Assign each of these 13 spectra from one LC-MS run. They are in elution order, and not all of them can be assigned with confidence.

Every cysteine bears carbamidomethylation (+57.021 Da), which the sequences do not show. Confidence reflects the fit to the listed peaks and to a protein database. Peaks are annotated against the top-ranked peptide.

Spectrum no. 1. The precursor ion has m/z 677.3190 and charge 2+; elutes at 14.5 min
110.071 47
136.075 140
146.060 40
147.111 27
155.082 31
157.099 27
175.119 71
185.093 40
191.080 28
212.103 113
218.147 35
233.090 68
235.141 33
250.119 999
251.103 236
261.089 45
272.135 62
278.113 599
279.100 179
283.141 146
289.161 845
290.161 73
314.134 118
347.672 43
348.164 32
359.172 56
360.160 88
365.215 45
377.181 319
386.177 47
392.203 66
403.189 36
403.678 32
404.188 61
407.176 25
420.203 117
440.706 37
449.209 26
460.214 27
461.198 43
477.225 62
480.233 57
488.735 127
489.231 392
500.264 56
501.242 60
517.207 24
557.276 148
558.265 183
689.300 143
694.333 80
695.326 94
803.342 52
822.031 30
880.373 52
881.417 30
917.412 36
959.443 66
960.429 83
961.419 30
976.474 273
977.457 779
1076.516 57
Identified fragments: 175.119 -> y1; 289.161 -> y2; 404.188 -> y3; 501.242 -> y4; 558.265 -> y5; 695.326 -> y6; 348.164 -> y6^2; 440.706 -> y8^2; 977.457 -> y9; 489.231 -> y9^2; 1076.516 -> y10; 278.113 -> b2; 377.181 -> b3; 272.135 -> y2-NH3; 386.177 -> y3-H2O; 403.678 -> y7-NH3^2; 960.429 -> y9-NH3; 261.089 -> b2-NH3; 359.172 -> b3-H2O; 360.160 -> b3-NH3; 250.119 -> a2; 155.082 -> int(PG); 283.141 -> int(PGQ); 110.071 -> immonium H; 136.075 -> immonium Y
Putative peptide: NYVPGQHGPN(deam)NR (confidence 0.99)
PTMs: deamidation on N10
Bonds covered: 9 of 11
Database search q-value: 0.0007
Protein: Small ribosomal subunit protein uS4 (rpsD, P66565)
Location: 30-41
Protein's organism: Streptococcus pneumoniae
Order not fixed by the main ion series: N1-Y2, G5-Q6

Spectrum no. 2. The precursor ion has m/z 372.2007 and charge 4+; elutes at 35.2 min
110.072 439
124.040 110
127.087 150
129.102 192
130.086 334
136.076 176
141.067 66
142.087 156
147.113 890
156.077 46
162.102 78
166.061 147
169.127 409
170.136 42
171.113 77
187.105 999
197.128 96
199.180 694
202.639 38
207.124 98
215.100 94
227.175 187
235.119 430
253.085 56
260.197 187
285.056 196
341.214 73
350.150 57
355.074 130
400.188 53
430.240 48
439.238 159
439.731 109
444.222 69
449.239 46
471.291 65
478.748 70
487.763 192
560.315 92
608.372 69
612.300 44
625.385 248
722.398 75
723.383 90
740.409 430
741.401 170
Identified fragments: 147.113 -> y1; 341.214 -> y3; 171.113 -> y3^2; 625.385 -> y6; 740.409 -> y7; 439.238 -> y8^2; 487.763 -> y9^2; 215.100 -> b2; 129.102 -> y1-H2O; 130.086 -> y1-NH3; 723.383 -> y7-NH3; 187.105 -> a2; 197.128 -> int(PV); 207.124 -> int(PH-CO); 235.119 -> int(PH); 110.072 -> immonium H
Putative peptide: DVTPVPHN(deam)GARPPK (confidence 0.98)
PTMs: deamidation on N8
Bonds covered: 7 of 13
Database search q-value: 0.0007
Protein: Small ribosomal subunit protein uS11 (rpsK, P66359)
Location: 110-123
Protein's organism: Streptococcus pneumoniae
Order not fixed by the main ion series: D1-V2, T3-V5, G9-R11

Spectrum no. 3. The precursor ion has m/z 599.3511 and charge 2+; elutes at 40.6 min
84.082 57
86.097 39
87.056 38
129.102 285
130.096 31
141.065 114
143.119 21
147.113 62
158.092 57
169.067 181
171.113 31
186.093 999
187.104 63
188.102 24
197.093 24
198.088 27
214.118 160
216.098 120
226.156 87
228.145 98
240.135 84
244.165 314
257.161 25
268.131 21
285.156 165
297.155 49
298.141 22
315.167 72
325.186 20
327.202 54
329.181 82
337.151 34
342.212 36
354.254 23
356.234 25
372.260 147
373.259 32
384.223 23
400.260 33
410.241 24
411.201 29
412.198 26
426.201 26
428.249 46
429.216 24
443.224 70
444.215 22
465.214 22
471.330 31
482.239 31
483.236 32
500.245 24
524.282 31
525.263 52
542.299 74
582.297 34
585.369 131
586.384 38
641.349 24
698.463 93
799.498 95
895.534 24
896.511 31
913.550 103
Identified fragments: 147.113 -> y1; 244.165 -> y2; 372.260 -> y3; 471.330 -> y4; 585.369 -> y5; 698.463 -> y6; 799.498 -> y7; 400.260 -> y7^2; 913.550 -> y8; 285.156 -> b3; 500.245 -> b5; 129.102 -> y1-H2O; 226.156 -> y2-H2O; 895.534 -> y8-H2O; 896.511 -> y8-NH3; 268.131 -> b3-NH3; 482.239 -> b5-H2O; 158.092 -> a2; 257.161 -> a3; 297.155 -> int(VNT-H2O); 315.167 -> int(VNT); 327.202 -> int(INV); 329.181 -> int(NTI); 342.212 -> int(NVK); 428.249 -> int(VNTI); 443.224 -> int(NTIN); 84.082 -> immonium K-NH3; 86.097 -> immonium L/I; 87.056 -> immonium N
Putative peptide: ANVNTINVKPK (confidence 0.99)
PTMs: none
Bonds covered: 8 of 10
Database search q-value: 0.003
Protein: Large ribosomal subunit protein uL23 (rplW, Q97SV3)
Location: 52-62
Protein's organism: Streptococcus pneumoniae
Order not fixed by the main ion series: A1-V3

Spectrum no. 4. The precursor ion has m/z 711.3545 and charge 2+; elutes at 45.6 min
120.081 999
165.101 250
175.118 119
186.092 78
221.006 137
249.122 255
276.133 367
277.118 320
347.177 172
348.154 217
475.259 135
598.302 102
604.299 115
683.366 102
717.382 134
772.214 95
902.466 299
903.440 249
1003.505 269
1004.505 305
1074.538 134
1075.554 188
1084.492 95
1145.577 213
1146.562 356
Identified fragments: 175.118 -> y1; 475.259 -> y4; 604.299 -> y5; 717.382 -> y6; 902.466 -> y8; 1003.505 -> y9; 1074.538 -> y10; 1145.577 -> y11; 277.118 -> b2; 348.154 -> b3; 249.122 -> a2; 120.081 -> immonium F; 1004.505 -> y9+i
Putative peptide: FQ(deam)AATGQLEQTAR (confidence 0.85)
PTMs: deamidation on Q2
Bonds covered: 8 of 12
Protein: Large ribosomal subunit protein uL29 (rpmC, P0A483)
Location: 37-49
Protein's organism: Streptococcus pneumoniae
Order not fixed by the main ion series: F1-Q2, G6-Q7, Q10-A12

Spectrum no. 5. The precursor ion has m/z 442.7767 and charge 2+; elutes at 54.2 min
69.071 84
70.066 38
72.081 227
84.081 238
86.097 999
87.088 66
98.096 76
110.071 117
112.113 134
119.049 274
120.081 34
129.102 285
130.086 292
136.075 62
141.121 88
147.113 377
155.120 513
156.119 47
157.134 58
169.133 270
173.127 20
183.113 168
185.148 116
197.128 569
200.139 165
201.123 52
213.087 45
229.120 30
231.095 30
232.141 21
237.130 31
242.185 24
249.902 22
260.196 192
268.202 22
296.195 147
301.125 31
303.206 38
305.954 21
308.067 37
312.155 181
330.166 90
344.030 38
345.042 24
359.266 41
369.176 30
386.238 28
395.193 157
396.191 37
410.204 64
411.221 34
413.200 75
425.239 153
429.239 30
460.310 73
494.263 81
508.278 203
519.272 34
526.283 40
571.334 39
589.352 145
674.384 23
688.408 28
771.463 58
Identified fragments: none made
Putative peptide: unassigned

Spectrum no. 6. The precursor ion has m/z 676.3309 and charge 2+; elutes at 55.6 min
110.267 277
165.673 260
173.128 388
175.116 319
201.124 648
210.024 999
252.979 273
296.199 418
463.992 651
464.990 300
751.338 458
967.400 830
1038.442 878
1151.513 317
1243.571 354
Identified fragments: 175.116 -> y1; 751.338 -> y6; 967.400 -> y8; 1038.442 -> y9; 1151.513 -> y10; 201.124 -> b2; 296.199 -> b3-H2O; 173.128 -> a2
Putative peptide: VTLASEMQESTR (confidence 0.60) / LSLASEMQESTR (confidence 0.30)
More than one sequence is compatible with the scan.

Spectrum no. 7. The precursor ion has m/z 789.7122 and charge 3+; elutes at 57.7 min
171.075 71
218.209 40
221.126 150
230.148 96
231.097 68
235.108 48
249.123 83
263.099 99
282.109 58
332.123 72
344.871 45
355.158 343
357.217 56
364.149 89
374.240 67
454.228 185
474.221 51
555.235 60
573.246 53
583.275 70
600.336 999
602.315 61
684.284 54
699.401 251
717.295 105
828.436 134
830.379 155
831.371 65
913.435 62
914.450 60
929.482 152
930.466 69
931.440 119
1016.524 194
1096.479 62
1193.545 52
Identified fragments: 374.240 -> y3; 600.336 -> y5; 699.401 -> y6; 828.436 -> y7; 929.482 -> y8; 1016.524 -> y9; 230.148 -> b2; 474.221 -> b4; 717.295 -> b7; 830.379 -> b8; 931.440 -> b9; 1193.545 -> b11; 357.217 -> y3-NH3; 913.435 -> b9-H2O; 221.126 -> int(TF-CO); 231.097 -> int(TE); 249.123 -> int(TF); 355.158 -> int(PEQ); 364.149 -> int(TFD); 454.228 -> int(VPEQ)
Putative peptide: TKEN(deam)GGEITFDSASTEVPEQVK (confidence 0.95)
PTMs: deamidation on N4
Bonds covered: 12 of 21
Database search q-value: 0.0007
Protein: Foldase protein PrsA (prsA, Q97R51)
Location: 186-207
Protein's organism: Streptococcus pneumoniae
Order not fixed by the main ion series: T1-K2, E3-N4, G5-E7, F10-D11, S12-A13, P18-E19, Q20-K22

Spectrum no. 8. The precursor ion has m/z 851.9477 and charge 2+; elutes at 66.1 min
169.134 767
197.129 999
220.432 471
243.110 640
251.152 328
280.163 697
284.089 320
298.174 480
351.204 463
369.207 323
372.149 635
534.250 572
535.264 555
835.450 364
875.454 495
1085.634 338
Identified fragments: 534.250 -> y5; 875.454 -> y8; 197.129 -> b2; 298.174 -> b3; 369.207 -> b4; 280.163 -> b3-H2O; 351.204 -> b4-H2O; 169.134 -> a2
Putative peptide: (+26)-VATATTASVLDIANSDK (confidence 0.40)

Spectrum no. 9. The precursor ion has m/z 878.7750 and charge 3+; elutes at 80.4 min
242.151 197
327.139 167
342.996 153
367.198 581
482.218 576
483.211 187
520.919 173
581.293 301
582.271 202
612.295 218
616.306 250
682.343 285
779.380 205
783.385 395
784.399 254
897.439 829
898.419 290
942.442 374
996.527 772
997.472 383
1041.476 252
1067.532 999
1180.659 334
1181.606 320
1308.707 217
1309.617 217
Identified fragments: 367.198 -> y3; 482.218 -> y4; 581.293 -> y5; 682.343 -> y6; 783.385 -> y7; 897.439 -> y8; 1067.532 -> y10; 616.306 -> b5; 779.380 -> b6; 942.442 -> b7; 784.399 -> b14^2; 1309.617 -> b11-NH3; 242.151 -> int(LGA)
Putative peptide: VSDKWYYVN(deam)GLGALAVNTTVDGYK (confidence 0.70) / VSDKWYYVNGLGALAVN(deam)TTVDGYK (confidence 0.10)
Positional isomers that this scan does not fully resolve.
Protein: Pneumococcal surface protein A (pspA, A0A0H2UMZ8)
Location: 713-736
Protein's organism: Streptococcus pneumoniae

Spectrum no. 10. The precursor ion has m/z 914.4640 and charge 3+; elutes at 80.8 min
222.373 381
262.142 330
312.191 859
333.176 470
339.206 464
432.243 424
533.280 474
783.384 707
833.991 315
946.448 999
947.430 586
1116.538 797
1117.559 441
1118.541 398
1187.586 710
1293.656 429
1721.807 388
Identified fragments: 262.142 -> y2; 333.176 -> y3; 432.243 -> y4; 783.384 -> y7; 946.448 -> y8; 1116.538 -> y10; 1187.586 -> y11
Putative peptide: IKPQLSEPSVVDMEAGIYSYTVADK at M+1 (confidence 0.90)
PTMs: none
Bonds covered: 7 of 24
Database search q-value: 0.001
Protein: Cell division protein DivIB (divIB, Q97RU7)
Location: 332-356
Protein's organism: Streptococcus pneumoniae
Order not fixed by the main ion series: I1-E14, G16-I17, S19-T21, D24-K25

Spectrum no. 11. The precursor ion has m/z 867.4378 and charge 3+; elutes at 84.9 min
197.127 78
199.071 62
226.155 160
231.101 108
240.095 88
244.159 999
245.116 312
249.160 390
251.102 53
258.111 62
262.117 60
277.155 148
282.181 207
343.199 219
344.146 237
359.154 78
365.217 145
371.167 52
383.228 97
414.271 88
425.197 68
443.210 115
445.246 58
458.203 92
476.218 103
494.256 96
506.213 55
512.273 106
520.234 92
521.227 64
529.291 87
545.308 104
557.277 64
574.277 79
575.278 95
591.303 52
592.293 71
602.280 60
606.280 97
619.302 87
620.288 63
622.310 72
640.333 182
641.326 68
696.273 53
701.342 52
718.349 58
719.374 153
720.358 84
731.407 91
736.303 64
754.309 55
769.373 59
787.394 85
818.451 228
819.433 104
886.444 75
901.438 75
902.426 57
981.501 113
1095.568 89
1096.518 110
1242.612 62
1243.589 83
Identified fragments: 414.271 -> y4; 545.308 -> y5; 731.407 -> y7; 818.451 -> y8; 981.501 -> y9; 1096.518 -> y10; 1243.589 -> y11; 622.310 -> y11^2; 277.155 -> b2; 520.234 -> b4; 619.302 -> b5; 886.444 -> b8; 226.155 -> y2-H2O; 602.280 -> b5-NH3; 701.342 -> b6-NH3; 249.160 -> a2; 282.181 -> int(PAL); 359.154 -> int(TEQ); 383.228 -> int(PALT)
Putative peptide: YLNEVVPALTEQFN(deam)YSSVMAVPK (confidence 0.65) / YLN(deam)EVVPALTEQFNYSSVMAVPK (confidence 0.20)
Positional isomers that this scan does not fully resolve.
Protein: Large ribosomal subunit protein uL5 (rplE, Q97SV1)
Location: 9-31
Protein's organism: Streptococcus pneumoniae

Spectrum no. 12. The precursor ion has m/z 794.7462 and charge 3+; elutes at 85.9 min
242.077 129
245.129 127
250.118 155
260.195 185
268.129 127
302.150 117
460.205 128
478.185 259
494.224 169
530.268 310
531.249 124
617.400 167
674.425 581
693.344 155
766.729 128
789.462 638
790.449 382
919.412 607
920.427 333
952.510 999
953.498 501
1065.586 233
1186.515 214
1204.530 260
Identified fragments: 260.195 -> y2; 617.400 -> y5; 674.425 -> y6; 789.462 -> y7; 952.510 -> y8; 1065.586 -> y9; 478.185 -> b5; 919.412 -> b9; 460.205 -> b9^2; 1204.530 -> b12; 242.077 -> b3-H2O; 1186.515 -> b12-H2O; 245.129 -> int(PF); 302.150 -> int(GPF)
Putative peptide: GSDFAKPTDPTSLLYN(deam)GPFLLK (confidence 0.90)
PTMs: deamidation on N16
Bonds covered: 9 of 21
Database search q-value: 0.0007
Protein: Oligopeptide-binding protein AmiA (amiA, P18791)
Location: 202-223
Protein's organism: Streptococcus pneumoniae
Order not fixed by the main ion series: G1-A5, K6-D9, P10-S12, P18-L20, L21-K22

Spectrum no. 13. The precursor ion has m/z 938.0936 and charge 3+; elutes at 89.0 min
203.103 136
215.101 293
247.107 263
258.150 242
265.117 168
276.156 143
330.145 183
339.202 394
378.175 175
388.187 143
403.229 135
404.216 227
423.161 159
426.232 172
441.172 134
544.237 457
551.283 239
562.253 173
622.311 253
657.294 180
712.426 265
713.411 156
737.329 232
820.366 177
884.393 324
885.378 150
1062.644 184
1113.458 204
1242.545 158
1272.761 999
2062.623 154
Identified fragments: 276.156 -> y2; 404.216 -> y3; 551.283 -> y4; 884.393 -> y7; 1242.545 -> y10; 215.101 -> b2; 258.150 -> y2-H2O; 562.253 -> b5-H2O; 339.202 -> int(PLQ)
Putative peptide: DVYTTISSPLQSFMETQMDSFQEK (confidence 0.65) / DVYTTISSPLQSFMETQM(ox)DAFQEK (confidence 0.20) / DVYTTLSSPLQSFMETQM(ox)DAFQEK (confidence 0.05)

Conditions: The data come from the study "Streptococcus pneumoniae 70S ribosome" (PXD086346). In terms of species, the sample is from Streptococcus pneumoniae TIGR4. The study checks for ribosomal protein bL27 and its N-terminal processing in purified 70S ribosomes of Streptococcus pneumoniae. Ribosomes from wild-type TIGR4 are compared with those from a TIGR4 mutant lacking the Prp protease, one run each. The sample: strain: TIGR4; material: purified 70S ribosome; genotype: wild type; extract: in-gel trypsin digest, three gel slices. The proteins had been digested by trypsin. Instrument for these spectra: Q Exactive HF.